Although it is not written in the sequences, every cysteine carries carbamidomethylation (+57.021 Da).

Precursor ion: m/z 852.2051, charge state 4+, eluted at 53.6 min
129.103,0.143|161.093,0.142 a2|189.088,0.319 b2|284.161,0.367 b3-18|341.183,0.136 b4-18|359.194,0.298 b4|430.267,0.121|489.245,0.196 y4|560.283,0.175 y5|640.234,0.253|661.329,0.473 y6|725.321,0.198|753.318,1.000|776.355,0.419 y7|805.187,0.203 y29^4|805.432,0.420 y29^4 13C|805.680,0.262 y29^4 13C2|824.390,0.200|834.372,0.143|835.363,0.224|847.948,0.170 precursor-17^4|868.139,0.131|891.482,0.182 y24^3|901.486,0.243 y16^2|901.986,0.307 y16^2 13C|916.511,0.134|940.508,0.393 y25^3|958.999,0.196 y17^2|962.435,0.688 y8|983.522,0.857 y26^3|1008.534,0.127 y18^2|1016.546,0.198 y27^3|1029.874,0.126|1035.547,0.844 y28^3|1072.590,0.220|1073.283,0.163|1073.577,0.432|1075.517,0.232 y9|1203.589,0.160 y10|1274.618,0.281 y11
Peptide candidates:
#1 STIGVEFATRSIQVDGKTIKAQIWDTAGQER [99%]
Calculated monoisotopic mass: 3404.7688 Da | Observed mass: 3404.791 Da | Order not shown by the fragments: S1-T2, A8-Q13, G16-K20, G28-R31

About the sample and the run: The sample comes from Homo sapiens. Digestion protease: trypsin. The fragmentation method was HCD.